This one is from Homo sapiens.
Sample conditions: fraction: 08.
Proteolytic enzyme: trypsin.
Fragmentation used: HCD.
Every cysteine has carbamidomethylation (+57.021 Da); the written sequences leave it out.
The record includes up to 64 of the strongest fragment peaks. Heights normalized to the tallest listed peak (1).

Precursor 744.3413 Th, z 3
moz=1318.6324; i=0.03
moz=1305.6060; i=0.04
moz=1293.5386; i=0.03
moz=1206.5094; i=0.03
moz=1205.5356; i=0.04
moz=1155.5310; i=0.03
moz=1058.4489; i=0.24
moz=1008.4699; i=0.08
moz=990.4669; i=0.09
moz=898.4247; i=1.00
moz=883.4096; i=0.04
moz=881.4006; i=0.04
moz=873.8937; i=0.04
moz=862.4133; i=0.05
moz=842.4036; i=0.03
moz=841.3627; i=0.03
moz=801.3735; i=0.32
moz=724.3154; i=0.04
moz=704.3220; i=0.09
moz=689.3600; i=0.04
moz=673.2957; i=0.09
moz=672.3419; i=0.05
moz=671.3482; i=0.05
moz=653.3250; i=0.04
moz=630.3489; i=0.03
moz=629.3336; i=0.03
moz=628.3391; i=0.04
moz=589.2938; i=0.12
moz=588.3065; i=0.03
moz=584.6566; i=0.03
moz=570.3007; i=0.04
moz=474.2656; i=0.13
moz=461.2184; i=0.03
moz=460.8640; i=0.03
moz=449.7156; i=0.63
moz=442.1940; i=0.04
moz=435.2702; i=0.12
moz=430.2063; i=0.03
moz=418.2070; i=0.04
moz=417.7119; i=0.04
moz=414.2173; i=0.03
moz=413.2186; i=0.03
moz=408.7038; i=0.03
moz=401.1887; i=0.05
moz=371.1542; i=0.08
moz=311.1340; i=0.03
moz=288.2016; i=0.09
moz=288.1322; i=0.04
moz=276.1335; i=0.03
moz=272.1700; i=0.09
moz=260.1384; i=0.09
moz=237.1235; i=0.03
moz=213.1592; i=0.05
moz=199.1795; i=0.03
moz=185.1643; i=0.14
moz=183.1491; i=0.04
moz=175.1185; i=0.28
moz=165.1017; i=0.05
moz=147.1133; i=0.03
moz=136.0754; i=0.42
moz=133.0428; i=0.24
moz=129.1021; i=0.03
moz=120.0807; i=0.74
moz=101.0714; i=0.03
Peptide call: QAGAFLTYSSFCPPDDLADR [99%]
Modifications: only the fixed ones | Molecular formula: C98H143N25O33S | Calculated monoisotopic mass: 2230.0001 Da | Precursor error: +0.9 ppm | Share of listed intensity explained: 71% | Cleavages seen: 10 of 19 | From protein: Polyunsaturated fatty acid lipoxygenase ALOX15 (ALOX15, P16050) | Location: 431-450 | Organism: Homo sapiens | Observed mass: 2230.002 Da
Ion assignments: 898.4247 y8, 120.0807 immonium F, 449.7156 y8(2+), 136.0754 immonium Y, 801.3735 y7, 175.1185 y1, 133.0428 immonium C(cam), 1058.4489 y9, 474.2656 y4, 589.2938 y5, 704.3220 y6, 1008.4699 b10-H2O, 401.1887 y7(2+), 672.3419 b7-NH3, 671.3482 b7-H2O, 1205.5356 y10, 881.4006 y8-NH3, 689.3600 b7, 570.3007 b6-H2O, 1155.5310 b11-H2O, 101.0714 a1, 311.1340 b4-NH3, 588.3065 b6, 276.1335 GAF internal